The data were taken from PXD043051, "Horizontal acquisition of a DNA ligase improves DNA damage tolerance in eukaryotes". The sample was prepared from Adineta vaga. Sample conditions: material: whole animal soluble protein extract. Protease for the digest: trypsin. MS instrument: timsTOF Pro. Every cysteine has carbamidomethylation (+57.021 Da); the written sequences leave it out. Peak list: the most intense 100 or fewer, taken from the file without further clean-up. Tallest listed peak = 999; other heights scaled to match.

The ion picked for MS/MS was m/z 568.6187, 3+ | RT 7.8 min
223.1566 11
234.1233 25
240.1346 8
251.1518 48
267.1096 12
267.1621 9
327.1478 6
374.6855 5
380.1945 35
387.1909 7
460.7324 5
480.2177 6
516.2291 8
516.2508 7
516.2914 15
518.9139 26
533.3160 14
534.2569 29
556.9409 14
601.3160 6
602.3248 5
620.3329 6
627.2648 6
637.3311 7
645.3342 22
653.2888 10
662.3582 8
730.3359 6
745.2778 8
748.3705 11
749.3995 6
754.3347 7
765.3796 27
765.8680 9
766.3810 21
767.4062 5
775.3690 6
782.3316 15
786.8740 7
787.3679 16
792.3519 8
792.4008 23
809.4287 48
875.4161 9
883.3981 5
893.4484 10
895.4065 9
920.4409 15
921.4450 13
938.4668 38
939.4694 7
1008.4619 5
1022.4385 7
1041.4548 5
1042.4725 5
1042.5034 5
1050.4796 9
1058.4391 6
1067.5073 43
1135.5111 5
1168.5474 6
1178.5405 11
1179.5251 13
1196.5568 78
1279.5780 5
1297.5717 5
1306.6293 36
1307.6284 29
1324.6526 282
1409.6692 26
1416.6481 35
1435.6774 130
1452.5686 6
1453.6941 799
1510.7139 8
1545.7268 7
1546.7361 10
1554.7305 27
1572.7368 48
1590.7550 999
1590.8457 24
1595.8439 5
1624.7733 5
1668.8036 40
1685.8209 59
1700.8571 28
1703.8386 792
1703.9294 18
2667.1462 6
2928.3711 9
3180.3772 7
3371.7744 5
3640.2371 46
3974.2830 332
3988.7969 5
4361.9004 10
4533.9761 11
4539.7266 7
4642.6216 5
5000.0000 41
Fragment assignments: 533.3160 (y4) | 267.1621 (y4++) | 662.3582 (y5 +E) | 809.4287 (y6 +F) | 938.4668 (y7 +E) | 1067.5073 (y8 +E) | 534.2569 (y8++) | 1196.5568 (y9 +E) | 1324.6526 (y10 +K) | 1453.6941 (y11 +E) | 1590.7550 (y12 +H) | 251.1518 (b2 +IH) | 380.1945 (b3 +E) | 637.3311 (b5 +KE) | 516.2914 (y4-NH3) | 645.3342 (y5-NH3) | 792.4008 (y6-NH3) | 460.7324 (y7-H2O++) | 1050.4796 (y8-NH3) | 1178.5405 (y9-H2O) | 1179.5251 (y9-NH3) | 1306.6293 (y10-H2O) | 1435.6774 (y11-H2O) | 1572.7368 (y12-H2O) | 786.8740 (y12-H2O++) | 787.3679 (y12-NH3++) | 748.3705 (b6-H2O) | 374.6855 (b6-H2O++) | 223.1566 (a2) | 1703.8386 (precursor) | 267.1096 (int(HE)) | 387.1909 (int(EKE)) | 516.2291 (int(EKEE)) | 939.4694 (y7 13C) | 1307.6284 (y10-H2O 13C)
Match: IHEKEEEFETTRR
Estimated probability: 99%
Mods: none | Formula: C72H114N22O26 | Mass error: +4.0 ppm | Share of listed intensity explained: 76% | Bond coverage: 9 of 12 | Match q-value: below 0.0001